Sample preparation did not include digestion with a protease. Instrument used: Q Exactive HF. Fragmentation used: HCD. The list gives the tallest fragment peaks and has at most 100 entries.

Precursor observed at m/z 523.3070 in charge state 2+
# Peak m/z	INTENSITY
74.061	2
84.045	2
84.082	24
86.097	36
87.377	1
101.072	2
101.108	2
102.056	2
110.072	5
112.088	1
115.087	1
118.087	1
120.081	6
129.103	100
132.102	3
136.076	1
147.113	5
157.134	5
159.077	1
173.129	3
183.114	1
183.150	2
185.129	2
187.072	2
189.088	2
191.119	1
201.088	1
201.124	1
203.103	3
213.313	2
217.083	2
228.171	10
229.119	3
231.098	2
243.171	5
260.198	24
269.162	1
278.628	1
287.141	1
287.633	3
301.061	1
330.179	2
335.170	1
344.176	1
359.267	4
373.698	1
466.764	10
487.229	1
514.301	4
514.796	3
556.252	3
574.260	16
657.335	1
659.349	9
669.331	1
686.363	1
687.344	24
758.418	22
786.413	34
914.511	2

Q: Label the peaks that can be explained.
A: {"y1 +I": 132.102, "y2 +K": 260.198, "y3 +V": 359.267, "b4": 487.229, "b5 +S": 574.260, "b5++": 287.633, "b6 +I": 687.344, "b6++": 344.176, "b7 +V": 786.413, "b8 +K": 914.511, "y2-NH3": 243.171, "b5-H2O": 556.252, "b5-H2O++": 278.628, "b6-H2O": 669.331, "b6-H2O++": 335.170, "a6": 659.349, "a7": 758.418, "precursor-H2O++": 514.301, "precursor-NH3++": 514.796, "Imm-E-H2O": 84.045, "Imm-K-NH3": 84.082, "Imm-L/I": 86.097, "Imm-K": 101.108, "Imm-E": 102.056, "Imm-R-NH3": 112.088}

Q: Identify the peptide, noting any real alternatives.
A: RESNSIVKI
Certainty: almost certain

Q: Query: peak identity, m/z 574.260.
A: The signal at m/z 574.260 corresponds to b5, namely the first 5 residues (RESNS), charge 1+.

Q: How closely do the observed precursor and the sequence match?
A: Theoretical m/z 523.3037; mass error +6.4 ppm.

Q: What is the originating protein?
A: Coatomer subunit beta' (COPB2, P35606), residues 406 to 414.

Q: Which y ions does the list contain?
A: y1, y2 and y3.